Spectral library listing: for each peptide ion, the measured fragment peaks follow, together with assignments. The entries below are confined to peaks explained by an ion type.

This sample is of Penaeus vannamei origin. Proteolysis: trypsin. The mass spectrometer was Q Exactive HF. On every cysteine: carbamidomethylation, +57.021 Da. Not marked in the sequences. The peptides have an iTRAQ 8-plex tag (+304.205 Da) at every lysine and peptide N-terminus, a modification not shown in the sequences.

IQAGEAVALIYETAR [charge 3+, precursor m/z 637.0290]
101.07 14 immonium Q
102.06 22 immonium E
136.08 41 immonium Y
175.12 37 y1
242.15 7 int AVA
246.16 9 y2
257.12 18 int QAG
258.11 28 int AGE
330.18 8 y3-NH3
347.20 28 y3
390.30 8 a1
418.29 62 b1
476.25 29 y4
546.35 47 b2
617.39 32 b3
639.31 100 y5
674.41 24 b4
752.39 73 y6
803.45 72 b5
846.49 11 a6
856.48 7 b6-H2O
865.48 49 y7
874.49 97 b6
936.51 67 y8
973.56 22 b7
1035.59 10 y9
1044.59 34 b8
Certainty: secure, 99%